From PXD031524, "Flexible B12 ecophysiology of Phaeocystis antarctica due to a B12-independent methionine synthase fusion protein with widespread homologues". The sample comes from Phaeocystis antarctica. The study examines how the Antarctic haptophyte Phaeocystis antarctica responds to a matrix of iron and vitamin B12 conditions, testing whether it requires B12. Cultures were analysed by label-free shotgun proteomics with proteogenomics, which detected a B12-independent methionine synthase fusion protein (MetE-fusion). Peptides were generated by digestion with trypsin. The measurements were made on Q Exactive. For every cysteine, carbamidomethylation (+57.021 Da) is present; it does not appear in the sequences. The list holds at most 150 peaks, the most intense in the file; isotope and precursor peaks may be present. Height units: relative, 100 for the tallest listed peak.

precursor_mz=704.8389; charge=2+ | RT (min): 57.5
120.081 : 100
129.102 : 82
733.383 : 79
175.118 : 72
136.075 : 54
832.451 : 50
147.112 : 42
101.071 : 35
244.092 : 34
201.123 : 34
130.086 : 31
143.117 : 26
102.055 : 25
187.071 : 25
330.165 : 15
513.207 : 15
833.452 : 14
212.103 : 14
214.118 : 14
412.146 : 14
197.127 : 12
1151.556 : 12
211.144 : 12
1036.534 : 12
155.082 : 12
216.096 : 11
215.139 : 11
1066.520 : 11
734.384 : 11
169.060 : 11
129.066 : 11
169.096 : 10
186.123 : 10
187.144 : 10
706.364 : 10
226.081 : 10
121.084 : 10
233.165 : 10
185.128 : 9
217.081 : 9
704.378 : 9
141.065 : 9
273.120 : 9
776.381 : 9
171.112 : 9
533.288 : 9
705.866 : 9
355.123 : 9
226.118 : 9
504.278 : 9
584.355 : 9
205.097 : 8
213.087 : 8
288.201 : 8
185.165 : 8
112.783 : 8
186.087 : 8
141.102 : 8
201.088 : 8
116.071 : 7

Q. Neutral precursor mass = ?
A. From (m/z − 1.00728) × 2 we get 1407.663 Da.

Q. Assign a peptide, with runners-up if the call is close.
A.
  EGADGFVTQTLDR	99%

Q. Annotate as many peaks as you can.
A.
m/z 120.081: imm F
m/z 733.383: y6
m/z 175.118: y1
m/z 832.451: y7
m/z 101.071: imm Q
m/z 244.092: internal GAD
m/z 102.055: a1
m/z 187.071: b2
m/z 330.165: internal TLD
m/z 833.452: y7 13C
m/z 412.146: b5-18
m/z 1151.556: y10
m/z 1036.534: y9
m/z 734.384: y6 13C
m/z 169.060: b2-18
m/z 121.084: imm F 13C
m/z 273.120: y2-17
m/z 355.123: b4-18
m/z 504.278: y4

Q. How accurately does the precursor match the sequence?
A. +0.2 ppm, based on a calculated m/z of 704.8388.

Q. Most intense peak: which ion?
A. Assignment for m/z 120.081: imm F, i.e. the immonium ion of phenylalanine.

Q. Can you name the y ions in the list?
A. y1, y4, y6, y7, y9 and y10.